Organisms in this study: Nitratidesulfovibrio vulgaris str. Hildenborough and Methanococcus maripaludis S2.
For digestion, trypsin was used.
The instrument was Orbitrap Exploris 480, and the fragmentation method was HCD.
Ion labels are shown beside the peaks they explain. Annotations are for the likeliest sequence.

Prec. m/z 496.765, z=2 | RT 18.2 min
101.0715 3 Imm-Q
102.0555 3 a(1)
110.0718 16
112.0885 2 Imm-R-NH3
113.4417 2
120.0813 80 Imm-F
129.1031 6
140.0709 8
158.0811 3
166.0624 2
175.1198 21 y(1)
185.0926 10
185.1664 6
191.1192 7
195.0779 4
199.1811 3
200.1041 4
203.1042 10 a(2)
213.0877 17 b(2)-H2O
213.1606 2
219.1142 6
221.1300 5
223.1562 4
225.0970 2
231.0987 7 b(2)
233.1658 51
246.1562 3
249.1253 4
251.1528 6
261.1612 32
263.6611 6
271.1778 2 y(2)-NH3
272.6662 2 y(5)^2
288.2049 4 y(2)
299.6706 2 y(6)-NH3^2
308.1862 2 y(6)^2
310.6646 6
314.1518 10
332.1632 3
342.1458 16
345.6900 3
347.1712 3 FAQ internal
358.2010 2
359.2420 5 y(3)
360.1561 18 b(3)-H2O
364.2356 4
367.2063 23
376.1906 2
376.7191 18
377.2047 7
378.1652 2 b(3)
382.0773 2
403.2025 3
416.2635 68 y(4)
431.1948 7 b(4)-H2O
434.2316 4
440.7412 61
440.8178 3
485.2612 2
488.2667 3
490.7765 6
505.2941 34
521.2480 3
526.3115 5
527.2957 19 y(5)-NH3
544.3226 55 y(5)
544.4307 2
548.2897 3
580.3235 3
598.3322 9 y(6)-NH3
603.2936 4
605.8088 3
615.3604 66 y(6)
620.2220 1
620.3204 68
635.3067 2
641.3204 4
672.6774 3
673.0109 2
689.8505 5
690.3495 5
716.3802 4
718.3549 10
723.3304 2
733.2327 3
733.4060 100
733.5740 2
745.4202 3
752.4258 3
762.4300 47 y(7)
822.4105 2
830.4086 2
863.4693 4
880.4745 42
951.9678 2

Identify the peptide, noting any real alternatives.
1. ETFAQGALR	99%
Another precursor seems to contribute: IFIDKMAR, 2+, precursor 497.28. Ions: 246.16 is y(2); 261.16 is b(2); 505.29 is y(4); 620.32 is y(5); 733.41 is y(6); 880.47 is y(7)